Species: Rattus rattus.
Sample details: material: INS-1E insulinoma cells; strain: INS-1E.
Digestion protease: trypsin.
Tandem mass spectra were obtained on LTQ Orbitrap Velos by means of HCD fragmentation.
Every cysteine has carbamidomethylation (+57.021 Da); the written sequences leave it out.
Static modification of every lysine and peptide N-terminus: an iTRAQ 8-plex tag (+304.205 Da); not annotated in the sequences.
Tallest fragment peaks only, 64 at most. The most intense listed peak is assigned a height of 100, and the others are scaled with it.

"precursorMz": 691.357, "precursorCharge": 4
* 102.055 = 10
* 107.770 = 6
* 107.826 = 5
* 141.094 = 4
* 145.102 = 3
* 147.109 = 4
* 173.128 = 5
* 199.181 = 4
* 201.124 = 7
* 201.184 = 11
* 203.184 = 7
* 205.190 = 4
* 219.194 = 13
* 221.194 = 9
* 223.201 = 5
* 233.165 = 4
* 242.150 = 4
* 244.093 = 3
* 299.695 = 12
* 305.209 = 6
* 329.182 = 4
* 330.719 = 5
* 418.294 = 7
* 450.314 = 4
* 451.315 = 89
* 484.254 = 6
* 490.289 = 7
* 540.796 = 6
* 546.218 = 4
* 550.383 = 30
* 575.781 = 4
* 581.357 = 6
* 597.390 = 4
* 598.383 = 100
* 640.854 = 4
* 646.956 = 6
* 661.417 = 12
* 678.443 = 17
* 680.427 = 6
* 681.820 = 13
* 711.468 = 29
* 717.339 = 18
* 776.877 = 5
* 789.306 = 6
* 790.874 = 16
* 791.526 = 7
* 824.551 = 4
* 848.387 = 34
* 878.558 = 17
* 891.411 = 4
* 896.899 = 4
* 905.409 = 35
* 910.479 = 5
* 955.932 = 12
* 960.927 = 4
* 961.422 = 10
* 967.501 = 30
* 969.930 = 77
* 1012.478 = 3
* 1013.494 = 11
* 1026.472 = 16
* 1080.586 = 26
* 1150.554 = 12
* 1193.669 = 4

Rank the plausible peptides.
* GQFNFDHPDAFDNELIFK (0.99)

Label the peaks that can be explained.
451.315 -> y1 | 598.383 -> y2 | 299.695 -> y2 2+ | 711.468 -> y3 | 824.551 -> y4 | 490.289 -> b2 | 1013.494 -> b6 | 1150.554 -> b7 | 575.781 -> b7 2+ | 681.820 -> b9 2+ | 717.339 -> b10 2+ | 790.874 -> b11 2+ | 848.387 -> b12 2+ | 905.409 -> b13 2+ | 969.930 -> b14 2+ | 1026.472 -> b15 2+ | 581.357 -> y2-NH3 | 896.899 -> b13-NH3 2+ | 960.927 -> b14-H2O 2+ | 961.422 -> b14-NH3 2+ | 244.093 -> int. NE | 546.218 -> int. PDAFD | 102.055 -> E immonium | 305.209 -> intact tag

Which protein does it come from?
Uridine-cytidine kinase 2 (Uck2, Q9QYG8, Rattus norvegicus), residues 79 to 96 (shared; other genes: 1).

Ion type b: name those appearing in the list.
b2, b6, b7, b9, b10, b11, b12, b13, b14 and b15.